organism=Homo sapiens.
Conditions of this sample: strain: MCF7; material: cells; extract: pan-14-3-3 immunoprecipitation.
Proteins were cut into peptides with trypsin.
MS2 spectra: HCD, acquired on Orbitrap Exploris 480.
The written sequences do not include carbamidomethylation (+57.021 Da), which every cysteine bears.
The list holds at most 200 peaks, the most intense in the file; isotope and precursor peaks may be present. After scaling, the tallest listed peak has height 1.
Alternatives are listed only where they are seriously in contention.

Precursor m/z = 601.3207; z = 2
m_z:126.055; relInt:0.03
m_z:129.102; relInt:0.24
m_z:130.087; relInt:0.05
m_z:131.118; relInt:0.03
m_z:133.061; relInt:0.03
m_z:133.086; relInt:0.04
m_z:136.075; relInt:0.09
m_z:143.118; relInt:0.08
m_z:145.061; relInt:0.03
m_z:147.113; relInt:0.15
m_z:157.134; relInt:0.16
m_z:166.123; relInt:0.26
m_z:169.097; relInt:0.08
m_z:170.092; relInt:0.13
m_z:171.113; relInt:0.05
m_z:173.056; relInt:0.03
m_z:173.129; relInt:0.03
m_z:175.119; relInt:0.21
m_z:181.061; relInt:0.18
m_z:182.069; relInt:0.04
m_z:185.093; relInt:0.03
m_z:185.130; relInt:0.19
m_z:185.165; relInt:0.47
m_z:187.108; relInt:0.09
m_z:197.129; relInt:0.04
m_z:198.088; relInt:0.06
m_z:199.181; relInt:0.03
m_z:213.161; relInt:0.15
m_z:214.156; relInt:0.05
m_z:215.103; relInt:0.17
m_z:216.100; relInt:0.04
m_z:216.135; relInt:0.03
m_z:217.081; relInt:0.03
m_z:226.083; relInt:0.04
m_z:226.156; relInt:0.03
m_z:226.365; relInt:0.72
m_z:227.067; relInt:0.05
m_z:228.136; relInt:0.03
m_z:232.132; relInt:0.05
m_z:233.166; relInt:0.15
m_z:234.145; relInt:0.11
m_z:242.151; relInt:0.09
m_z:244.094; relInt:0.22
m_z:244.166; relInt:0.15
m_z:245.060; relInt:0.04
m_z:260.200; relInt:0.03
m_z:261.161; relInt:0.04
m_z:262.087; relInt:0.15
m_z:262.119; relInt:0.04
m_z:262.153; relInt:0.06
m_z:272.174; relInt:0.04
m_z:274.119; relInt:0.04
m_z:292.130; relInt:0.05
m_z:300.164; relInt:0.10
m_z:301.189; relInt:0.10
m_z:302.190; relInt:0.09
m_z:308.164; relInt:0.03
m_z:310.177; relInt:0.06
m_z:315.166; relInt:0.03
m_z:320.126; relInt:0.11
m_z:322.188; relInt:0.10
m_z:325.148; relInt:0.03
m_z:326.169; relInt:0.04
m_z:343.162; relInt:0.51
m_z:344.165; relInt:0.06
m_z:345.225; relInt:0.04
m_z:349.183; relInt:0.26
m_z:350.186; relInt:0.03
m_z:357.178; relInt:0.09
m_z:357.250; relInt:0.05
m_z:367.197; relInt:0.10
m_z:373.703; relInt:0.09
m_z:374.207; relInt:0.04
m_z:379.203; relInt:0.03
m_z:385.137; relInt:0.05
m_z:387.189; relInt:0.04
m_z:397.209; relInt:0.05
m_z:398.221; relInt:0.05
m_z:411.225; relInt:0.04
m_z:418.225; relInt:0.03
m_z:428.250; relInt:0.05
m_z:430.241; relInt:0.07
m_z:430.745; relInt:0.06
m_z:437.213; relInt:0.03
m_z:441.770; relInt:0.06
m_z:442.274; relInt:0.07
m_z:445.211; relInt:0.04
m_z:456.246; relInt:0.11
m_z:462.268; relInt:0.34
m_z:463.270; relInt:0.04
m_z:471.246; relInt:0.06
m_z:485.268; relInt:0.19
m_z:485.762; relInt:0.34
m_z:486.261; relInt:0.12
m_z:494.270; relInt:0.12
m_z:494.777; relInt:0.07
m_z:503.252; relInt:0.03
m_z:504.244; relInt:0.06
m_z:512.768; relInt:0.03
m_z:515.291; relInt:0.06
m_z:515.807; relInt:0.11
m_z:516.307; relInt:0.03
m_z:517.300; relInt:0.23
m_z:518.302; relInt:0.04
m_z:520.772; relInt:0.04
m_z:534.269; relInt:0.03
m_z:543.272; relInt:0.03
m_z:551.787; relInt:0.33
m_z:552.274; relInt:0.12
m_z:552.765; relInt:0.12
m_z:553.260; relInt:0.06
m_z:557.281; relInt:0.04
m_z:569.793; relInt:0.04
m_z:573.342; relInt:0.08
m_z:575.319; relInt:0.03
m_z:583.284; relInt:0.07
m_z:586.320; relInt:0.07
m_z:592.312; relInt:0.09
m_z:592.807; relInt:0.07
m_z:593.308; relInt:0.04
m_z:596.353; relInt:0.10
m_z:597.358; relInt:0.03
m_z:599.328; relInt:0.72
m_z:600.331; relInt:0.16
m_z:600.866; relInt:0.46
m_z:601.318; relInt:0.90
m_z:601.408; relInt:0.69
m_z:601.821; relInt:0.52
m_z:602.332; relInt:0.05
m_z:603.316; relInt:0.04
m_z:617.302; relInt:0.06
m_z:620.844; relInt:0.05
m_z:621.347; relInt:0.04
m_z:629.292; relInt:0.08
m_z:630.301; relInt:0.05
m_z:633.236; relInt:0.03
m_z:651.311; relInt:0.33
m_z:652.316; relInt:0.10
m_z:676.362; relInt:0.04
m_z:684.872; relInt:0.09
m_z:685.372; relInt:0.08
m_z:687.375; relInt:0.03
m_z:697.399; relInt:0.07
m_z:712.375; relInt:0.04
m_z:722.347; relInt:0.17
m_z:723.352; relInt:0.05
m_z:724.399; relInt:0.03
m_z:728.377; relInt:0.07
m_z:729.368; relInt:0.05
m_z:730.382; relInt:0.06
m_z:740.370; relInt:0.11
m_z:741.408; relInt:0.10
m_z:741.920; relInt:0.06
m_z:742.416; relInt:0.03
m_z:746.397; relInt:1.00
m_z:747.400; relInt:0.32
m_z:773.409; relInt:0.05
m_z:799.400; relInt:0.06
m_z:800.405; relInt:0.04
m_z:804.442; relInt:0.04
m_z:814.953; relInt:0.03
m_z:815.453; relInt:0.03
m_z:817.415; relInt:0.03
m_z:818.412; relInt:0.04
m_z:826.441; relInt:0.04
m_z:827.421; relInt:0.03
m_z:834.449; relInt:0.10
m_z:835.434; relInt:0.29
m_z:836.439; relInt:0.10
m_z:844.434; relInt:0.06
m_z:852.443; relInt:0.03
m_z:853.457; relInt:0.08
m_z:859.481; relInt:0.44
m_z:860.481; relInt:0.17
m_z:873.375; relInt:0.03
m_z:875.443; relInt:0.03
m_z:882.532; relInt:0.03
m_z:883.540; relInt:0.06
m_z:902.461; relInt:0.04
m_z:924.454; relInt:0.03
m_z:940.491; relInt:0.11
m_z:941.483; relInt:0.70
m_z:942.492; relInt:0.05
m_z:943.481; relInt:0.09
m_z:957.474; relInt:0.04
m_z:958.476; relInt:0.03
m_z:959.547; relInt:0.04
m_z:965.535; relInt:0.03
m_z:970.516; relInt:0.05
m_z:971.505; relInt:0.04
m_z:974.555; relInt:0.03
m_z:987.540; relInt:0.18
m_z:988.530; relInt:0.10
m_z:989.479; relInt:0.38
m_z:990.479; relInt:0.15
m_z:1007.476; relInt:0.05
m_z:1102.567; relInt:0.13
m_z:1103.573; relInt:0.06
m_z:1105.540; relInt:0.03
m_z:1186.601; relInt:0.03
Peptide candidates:
  VDQLFHLSSR 0.99
Monoisotopic mass: 1200.6251 Da; Error: +1.4 ppm; Bonds covered: 9 of 9; Measured neutral mass: 1200.627 Da; Order not shown by the fragments: none
Interpreted peaks: 175.119 y1, 187.108 a2, 214.156 internal-QL-CO, 215.103 b2, 216.100 internal-DQ-CO, 233.166 internal-LF-CO, 242.151 internal-QL, 244.094 internal-DQ, 261.161 internal-LF, 262.153 y2, 300.164 y5²⁺, 315.166 a3, 325.148 b3-H2O, 343.162 b3, 344.165 b3 M+1, 349.183 y3, 350.186 y3 M+1, 357.178 internal-DQL, 373.703 y6²⁺, 374.207 y6²⁺ M+1, 398.221 internal-LFH, 418.225 b7-H2O²⁺, 428.250 a4, 430.241 y7²⁺, 430.745 y7²⁺ M+1, 456.246 b4, 462.268 y4, 463.270 y4 M+1, 485.268 y8-H2O²⁺, 485.762 y8-NH3²⁺, 486.261 y8-NH3²⁺ M+1, 494.270 y8²⁺, 494.777 y8²⁺ M+1, 504.244 internal-DQLF, 543.272 y9-NH3²⁺, 551.787 y9²⁺, 575.319 a5, 592.312 prec-H2O²⁺, 599.328 y5, 600.331 y5 M+1, 601.318 prec²⁺, 601.821 prec²⁺ M+1, 603.316 b5, 712.375 a6, 729.368 y6-NH3, 740.370 b6, 746.397 y6, 747.400 y6 M+1, 853.457 b7, 859.481 y7, 860.481 y7 M+1, 940.491 b8, 970.516 y8-NH3, 987.540 y8, 1102.567 y9, 1103.573 y9 M+1